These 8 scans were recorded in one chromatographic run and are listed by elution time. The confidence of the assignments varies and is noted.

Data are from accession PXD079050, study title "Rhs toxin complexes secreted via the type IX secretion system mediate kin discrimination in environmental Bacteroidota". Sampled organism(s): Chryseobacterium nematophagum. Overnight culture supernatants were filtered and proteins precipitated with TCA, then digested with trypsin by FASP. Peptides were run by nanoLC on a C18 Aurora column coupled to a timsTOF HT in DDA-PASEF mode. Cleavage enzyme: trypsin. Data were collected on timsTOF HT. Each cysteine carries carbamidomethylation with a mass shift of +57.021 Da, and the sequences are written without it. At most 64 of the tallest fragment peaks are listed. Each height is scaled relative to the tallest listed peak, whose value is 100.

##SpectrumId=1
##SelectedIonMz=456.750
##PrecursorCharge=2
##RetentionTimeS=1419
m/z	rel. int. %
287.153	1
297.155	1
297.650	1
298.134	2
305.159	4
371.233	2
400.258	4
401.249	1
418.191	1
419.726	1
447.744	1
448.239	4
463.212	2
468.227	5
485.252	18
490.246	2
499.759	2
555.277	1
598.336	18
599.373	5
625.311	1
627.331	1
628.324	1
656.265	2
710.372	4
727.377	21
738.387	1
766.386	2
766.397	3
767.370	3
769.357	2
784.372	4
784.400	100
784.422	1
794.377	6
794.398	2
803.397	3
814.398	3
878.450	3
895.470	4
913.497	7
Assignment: KGEIYFR - near certain
Modifications: none; Calculated monoisotopic mass: 911.4865 Da; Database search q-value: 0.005
Peak annotations: 485.252 is y3+, 598.336 is y4+, 727.377 is y5+, 784.400 is y6+, 738.387 is b6+, 305.159 is y2-NH3+, 468.227 is y3-NH3+, 766.386 is y6-H2O+, 767.370 is y6-NH3+, 297.155 is b3-H2O+, 287.153 is b5-H2O++, 447.744 is p-H2O++, 448.239 is p-NH3++

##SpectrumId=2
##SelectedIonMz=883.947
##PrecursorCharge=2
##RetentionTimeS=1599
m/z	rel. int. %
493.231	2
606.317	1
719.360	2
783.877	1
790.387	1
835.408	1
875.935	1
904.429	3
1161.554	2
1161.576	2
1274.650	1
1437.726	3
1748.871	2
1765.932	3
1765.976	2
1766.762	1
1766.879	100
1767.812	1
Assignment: VTEYIEKNNCEVIR - very likely
Modifications: only the fixed ones; Calculated monoisotopic mass: 1765.8669 Da; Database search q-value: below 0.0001
Peak annotations: 790.387 is y6+, 904.429 is y7+, 1161.576 is y9+, 1274.650 is y10+, 1437.726 is y11+, 719.360 is y11++, 783.877 is y12++, 493.231 is b4+, 606.317 is b5+, 1766.879 is p+

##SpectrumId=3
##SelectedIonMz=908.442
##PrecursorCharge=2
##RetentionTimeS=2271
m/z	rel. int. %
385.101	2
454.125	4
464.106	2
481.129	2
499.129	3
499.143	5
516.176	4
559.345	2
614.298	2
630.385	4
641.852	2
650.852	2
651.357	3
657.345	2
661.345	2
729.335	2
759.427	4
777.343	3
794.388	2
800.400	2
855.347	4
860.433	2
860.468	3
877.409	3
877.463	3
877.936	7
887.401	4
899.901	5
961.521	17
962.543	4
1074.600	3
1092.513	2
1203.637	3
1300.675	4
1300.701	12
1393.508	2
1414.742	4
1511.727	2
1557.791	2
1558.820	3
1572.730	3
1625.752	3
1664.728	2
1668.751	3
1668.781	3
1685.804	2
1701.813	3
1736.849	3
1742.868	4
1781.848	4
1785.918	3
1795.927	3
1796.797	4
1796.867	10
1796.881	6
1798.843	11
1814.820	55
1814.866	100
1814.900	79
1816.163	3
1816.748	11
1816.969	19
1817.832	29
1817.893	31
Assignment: DGNDNPEITTEAGLIEK - very likely
Modifications: none; Calculated monoisotopic mass: 1814.8534 Da; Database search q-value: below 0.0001
Peak annotations: 559.345 is y5+, 630.385 is y6+, 759.427 is y7+, 860.468 is y8+, 961.521 is y9+, 1074.600 is y10+, 1203.637 is y11+, 1300.701 is y12+, 650.852 is y12++, 1414.742 is y13+, 516.176 is b5+, 855.347 is b8+, 641.852 is y12-H2O++, 385.101 is b4-NH3+, 499.143 is b5-NH3+, 651.357 is y12++ isotope

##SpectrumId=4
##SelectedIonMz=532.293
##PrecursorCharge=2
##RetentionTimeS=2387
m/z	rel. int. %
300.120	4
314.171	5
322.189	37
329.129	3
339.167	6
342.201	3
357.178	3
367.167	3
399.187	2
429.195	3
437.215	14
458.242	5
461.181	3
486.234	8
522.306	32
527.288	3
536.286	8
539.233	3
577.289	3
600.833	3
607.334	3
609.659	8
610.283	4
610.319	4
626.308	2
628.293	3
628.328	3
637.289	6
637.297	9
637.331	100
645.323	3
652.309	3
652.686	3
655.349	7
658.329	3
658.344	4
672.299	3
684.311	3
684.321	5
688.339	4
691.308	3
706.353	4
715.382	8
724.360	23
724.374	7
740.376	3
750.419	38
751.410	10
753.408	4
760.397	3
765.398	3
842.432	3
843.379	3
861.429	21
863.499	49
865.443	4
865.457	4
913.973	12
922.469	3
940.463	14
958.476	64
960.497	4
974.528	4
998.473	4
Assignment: AELIDYAIR - near certain
Modifications: none; Calculated monoisotopic mass: 1062.5710 Da; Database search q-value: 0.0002
Peak annotations: 522.306 is y4+, 637.331 is y5+, 750.419 is y6+, 863.499 is y7+, 314.171 is b3+, 974.528 is y8-H2O+, 342.201 is int(LID)

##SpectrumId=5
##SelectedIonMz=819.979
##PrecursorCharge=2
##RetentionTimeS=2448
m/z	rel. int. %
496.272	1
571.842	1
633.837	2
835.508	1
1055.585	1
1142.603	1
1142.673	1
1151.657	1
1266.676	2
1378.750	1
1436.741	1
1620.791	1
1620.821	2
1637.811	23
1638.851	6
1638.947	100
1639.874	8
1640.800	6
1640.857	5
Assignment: LIERAPGVSVEDIIK - toss-up
Peak annotations: 1151.657 is b11+, 1266.676 is b12+, 633.837 is b12++, 1638.947 is p+

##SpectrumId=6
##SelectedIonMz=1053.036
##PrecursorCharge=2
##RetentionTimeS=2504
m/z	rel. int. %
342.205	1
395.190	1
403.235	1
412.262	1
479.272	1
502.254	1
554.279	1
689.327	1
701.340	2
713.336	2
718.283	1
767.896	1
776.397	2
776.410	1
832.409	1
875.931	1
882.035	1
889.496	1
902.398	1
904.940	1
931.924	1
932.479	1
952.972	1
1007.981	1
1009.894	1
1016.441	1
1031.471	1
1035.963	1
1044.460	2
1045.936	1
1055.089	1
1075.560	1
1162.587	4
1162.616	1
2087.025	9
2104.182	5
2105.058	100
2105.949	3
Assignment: EILSEEEISWLNSYHKK - very likely
Modifications: none; Calculated monoisotopic mass: 2104.0477 Da; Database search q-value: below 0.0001
Peak annotations: 412.262 is y3+, 776.410 is y6+, 889.496 is y7+, 1075.560 is y8+, 1162.587 is y9+, 701.340 is b6+, 554.279 is b5-H2O+, 2105.058 is p+

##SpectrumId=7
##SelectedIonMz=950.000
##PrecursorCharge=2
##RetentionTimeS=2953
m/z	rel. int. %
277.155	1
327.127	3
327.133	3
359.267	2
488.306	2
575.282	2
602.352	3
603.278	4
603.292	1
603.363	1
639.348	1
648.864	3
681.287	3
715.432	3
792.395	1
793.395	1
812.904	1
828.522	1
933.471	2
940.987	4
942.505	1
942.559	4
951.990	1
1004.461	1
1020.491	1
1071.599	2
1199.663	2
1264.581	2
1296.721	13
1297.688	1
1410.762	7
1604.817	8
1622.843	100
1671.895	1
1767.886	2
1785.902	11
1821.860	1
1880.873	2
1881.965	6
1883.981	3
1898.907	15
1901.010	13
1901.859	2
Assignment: IYPDNPQENLINEVIK - near certain
Modifications: none; Calculated monoisotopic mass: 1897.9785 Da; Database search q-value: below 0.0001
Peak annotations: 359.267 is y3+, 488.306 is y4+, 602.352 is y5+, 715.432 is y6+, 828.522 is y7+, 942.559 is y8+, 1071.599 is y9+, 1199.663 is y10+, 1296.721 is y11+, 648.864 is y11++, 1410.762 is y12+, 1622.843 is y14+, 1785.902 is y15+, 277.155 is b2+, 603.278 is b5+, 1604.817 is y14-H2O+, 1767.886 is y15-H2O+, 575.282 is a5+, 940.987 is p-H2O++, 327.133 is int(PDN), 681.287 is int(PDNPQE)

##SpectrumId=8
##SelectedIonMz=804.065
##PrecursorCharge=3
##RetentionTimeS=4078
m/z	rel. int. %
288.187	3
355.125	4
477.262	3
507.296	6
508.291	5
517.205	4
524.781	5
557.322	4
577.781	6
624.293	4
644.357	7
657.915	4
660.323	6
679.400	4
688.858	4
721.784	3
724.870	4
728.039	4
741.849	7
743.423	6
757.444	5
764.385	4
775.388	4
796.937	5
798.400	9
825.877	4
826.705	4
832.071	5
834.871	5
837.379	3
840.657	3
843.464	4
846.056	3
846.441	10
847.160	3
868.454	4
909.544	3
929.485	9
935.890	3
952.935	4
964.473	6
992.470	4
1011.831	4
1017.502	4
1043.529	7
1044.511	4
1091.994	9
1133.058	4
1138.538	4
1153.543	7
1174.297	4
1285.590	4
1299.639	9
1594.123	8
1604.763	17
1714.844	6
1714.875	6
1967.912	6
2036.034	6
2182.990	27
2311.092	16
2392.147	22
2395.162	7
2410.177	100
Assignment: VKSELDEYFQQNADVHFVNK - near certain
Modifications: none; Calculated monoisotopic mass: 2409.1601 Da; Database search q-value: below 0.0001
Peak annotations: 507.296 is y4+, 644.357 is y5+, 743.423 is y6+, 929.485 is y8+, 1043.529 is y9+, 1299.639 is y11+, 2182.990 is y18+, 1091.994 is y18++, 2311.092 is y19+, 557.322 is b5+, 964.473 is b8+, 577.781 is y10-NH3++, 825.877 is b14-NH3++, 798.400 is p-NH3+++, 2410.177 is p+